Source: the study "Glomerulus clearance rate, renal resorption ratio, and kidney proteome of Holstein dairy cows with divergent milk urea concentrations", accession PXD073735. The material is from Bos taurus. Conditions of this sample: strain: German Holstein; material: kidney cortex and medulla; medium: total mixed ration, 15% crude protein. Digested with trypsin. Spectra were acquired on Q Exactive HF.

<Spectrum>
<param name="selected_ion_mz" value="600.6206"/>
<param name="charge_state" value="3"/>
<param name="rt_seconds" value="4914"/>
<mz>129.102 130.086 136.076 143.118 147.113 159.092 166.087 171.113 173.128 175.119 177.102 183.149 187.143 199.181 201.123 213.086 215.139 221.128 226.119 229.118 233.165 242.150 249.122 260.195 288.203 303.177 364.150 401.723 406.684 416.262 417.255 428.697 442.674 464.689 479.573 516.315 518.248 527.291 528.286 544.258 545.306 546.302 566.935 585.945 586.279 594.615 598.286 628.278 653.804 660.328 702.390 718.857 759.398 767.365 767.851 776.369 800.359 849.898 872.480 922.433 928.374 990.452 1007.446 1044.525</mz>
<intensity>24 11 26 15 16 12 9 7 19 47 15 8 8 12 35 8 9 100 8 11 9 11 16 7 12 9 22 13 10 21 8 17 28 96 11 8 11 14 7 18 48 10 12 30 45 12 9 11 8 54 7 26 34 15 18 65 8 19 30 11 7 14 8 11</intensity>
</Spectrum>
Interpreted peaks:
175.119  y1 +R
303.177  y2 +Q
416.262  y3 +I
545.306  y4 +E
660.328  y5 +D
759.398  y6 +V
872.480  y7 +I
598.286  y10(2+) +LGD(ca)
718.857  y12(2+) +IQ
479.573  y12(3+)
776.369  y13(2+) +D
849.898  y14(2+) +F
566.935  y14(3+)
249.122  b2 +TF
364.150  b3 +D
928.374  b8
527.291  y4-H2O
1007.446  y8-H2O
653.804  y11-NH3(2+)
767.365  y13-H2O(2+)
767.851  y13-NH3(2+)
221.128  a2
594.615  parent-H2O(3+)
143.118  internal-LG-CO
171.113  internal-LG
201.123  internal-DI-CO
229.118  internal-DI
242.150  internal-IQ
First choice: TFDIQLGDIVDEIQR with a calcium ion in place of two protons (+37.947 Da); the site is not settled
Probability: 0.90